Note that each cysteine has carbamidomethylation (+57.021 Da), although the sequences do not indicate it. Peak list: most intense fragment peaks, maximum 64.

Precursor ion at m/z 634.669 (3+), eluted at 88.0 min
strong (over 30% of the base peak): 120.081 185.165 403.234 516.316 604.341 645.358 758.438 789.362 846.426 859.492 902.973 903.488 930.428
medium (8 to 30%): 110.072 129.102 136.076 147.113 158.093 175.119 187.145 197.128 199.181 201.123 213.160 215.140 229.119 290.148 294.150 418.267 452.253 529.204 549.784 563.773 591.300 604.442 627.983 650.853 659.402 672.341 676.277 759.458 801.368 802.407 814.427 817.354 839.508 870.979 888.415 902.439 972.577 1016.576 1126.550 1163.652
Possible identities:
* IPASMTAEELTLEILDR: 99%
Mods: none | Bonds covered: 10 of 16
Assigned peaks: 645.358 y5, 846.426 y15^2+, 758.438 y6, 859.492 y7, 930.428 b9, 403.234 y3, 516.316 y4, 175.119 y1, 1126.550 b11-H2O, 672.341 b7, 290.148 y2, 802.407 y14-NH3^2+, 972.577 y8, 158.093 y1-NH3

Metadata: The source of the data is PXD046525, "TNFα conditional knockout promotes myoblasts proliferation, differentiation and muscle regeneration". The sample comes from Mus musculus. Recorded for this sample: material: primary myoblasts; genotype: floxed control (Tnf flox); time: 2 days differentiation; extract: nuclear protein fraction. Protease: trypsin. Acquired on Orbitrap Exploris 480 with HCD.